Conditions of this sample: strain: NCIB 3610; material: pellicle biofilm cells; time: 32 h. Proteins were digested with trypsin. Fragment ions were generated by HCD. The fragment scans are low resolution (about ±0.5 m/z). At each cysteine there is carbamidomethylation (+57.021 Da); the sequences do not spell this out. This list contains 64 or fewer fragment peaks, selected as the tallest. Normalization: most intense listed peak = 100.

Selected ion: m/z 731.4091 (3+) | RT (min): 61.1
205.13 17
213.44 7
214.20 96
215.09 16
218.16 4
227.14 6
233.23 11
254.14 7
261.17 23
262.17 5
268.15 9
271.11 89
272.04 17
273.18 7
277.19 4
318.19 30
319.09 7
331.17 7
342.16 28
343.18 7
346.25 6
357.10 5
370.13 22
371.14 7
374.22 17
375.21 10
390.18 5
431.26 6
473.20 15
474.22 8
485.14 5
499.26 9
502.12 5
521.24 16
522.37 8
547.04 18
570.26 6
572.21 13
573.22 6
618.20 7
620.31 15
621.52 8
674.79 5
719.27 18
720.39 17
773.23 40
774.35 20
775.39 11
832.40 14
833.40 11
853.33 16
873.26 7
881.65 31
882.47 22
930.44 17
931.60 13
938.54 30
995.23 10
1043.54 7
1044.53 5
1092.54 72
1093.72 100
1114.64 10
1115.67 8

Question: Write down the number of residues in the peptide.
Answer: Peptide length = 21 residues.

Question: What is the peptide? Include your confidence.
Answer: GFIIGCPVAYALGVGFAPVRK (confidence 0.99)

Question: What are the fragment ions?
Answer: 205.13 (b2+); 318.19 (b3+); 431.26 (b4+); 499.26 (y4+); 570.26 (y5+); 674.79 (y13++); 773.23 (y15++); 853.33 (y16++); 881.65 (y17++); 930.44 (y9+); 931.60 (y9+ isotope); 1043.54 (y10+); 1044.53 (y10+ isotope); 1114.64 (y11+); 1115.67 (y11+ isotope)

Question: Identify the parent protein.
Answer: Adenine phosphoribosyltransferase (apt, O34443), residues 59 to 79.

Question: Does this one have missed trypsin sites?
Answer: n = 1; after R20.

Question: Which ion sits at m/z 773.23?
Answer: The ion y15++ gives the peak at m/z 773.23; it corresponds to the last 15 residues (PVAYALGVGFAPVRK), charge 2+.